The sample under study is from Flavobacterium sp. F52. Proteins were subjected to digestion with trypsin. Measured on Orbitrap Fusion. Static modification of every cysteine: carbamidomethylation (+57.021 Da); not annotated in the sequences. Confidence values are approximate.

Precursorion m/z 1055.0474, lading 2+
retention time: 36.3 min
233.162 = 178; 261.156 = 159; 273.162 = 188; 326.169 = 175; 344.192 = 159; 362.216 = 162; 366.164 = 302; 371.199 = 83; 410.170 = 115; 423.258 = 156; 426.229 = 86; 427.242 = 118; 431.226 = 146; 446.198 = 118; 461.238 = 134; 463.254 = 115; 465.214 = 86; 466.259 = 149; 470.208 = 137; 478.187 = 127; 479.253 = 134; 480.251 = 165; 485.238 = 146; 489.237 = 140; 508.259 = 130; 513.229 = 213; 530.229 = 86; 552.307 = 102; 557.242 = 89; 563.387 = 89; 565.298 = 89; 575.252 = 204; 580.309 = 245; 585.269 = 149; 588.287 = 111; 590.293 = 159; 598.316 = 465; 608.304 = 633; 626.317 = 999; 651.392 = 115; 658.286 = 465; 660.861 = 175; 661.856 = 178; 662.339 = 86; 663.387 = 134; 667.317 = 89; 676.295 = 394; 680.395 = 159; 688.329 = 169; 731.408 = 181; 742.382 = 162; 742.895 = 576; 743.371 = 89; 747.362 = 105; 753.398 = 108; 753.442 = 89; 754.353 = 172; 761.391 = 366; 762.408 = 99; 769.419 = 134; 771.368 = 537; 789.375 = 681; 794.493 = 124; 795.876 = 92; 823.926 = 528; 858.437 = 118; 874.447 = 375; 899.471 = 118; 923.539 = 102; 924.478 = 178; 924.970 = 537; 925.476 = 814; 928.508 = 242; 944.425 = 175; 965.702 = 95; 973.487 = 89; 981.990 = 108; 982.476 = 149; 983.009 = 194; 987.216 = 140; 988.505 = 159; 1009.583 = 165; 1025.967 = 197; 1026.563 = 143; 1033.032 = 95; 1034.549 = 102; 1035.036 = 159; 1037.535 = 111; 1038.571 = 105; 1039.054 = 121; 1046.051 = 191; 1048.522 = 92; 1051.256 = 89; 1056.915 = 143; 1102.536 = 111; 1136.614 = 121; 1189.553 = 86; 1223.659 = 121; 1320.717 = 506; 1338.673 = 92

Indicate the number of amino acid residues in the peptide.
Its length is 18 residues.

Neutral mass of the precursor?
2108.080 Da, obtained as 2 × (m/z − 1.00728).

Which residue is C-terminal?
Lysine, K.

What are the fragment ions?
[(233.162, "a2"), (261.156, "b2"), (344.192, "b3-H2O"), (366.164, "internal-TTY"), (423.258, "y3"), (463.254, "b4"), (552.307, "y4"), (608.304, "b5-H2O"), (626.317, "b5"), (660.861, "y12++"), (680.395, "y5"), (742.382, "y13++"), (771.368, "b6-H2O"), (789.375, "b6"), (823.926, "y14++"), (874.447, "y15++"), (924.970, "y16++"), (925.476, "y16++ M+1"), (973.487, "b17-NH3++"), (981.990, "b17++"), (1046.051, "parent-H2O++"), (1136.614, "y10"), (1223.659, "y11"), (1320.717, "y12")]

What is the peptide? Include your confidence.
{"FITTYYPSQSGALKEYLK": "secure"}

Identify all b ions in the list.
b2, b4, b5, b6 and b17.

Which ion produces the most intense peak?
The ion observed at m/z 626.317 is b5. It represents the first 5 residues (FITTY), charge 1+.

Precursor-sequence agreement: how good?
That is an error of -1.3 ppm, since the calculated m/z is 1055.0488.